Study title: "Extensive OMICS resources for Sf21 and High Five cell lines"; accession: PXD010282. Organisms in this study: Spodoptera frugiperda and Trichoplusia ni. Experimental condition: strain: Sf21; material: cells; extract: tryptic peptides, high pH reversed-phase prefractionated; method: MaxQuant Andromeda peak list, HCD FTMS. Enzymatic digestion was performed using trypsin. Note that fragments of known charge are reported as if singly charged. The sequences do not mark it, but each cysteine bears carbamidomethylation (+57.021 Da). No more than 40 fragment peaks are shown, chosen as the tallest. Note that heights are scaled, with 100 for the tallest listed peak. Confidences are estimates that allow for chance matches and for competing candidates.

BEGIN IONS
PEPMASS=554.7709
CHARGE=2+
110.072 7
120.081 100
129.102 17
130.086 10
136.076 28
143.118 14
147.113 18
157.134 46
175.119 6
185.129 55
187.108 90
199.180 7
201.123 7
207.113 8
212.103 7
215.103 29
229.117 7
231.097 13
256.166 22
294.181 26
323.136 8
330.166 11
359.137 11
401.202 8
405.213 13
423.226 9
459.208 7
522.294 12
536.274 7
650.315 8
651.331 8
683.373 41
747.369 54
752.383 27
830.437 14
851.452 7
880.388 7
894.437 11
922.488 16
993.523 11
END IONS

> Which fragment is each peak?
  147.11 y1 +K
  536.27 y4 +M(+15.99)LE
  650.32 y5 +N
  747.37 y6 +P
  894.44 y7 +F
  215.10 b2 +DV
  129.10 y1-H2O
  130.09 y1-NH3
  683.37 y6-CH4SO
  830.44 y7-CH4SO
  187.11 a2
  212.10 int(PN)
  359.14 int(PNM(+15.99))
  120.08 imm F

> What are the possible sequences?
DVFPNM(+15.99)LEK
Confidence in the match: 99%

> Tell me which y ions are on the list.
y1, y4, y5, y6 and y7.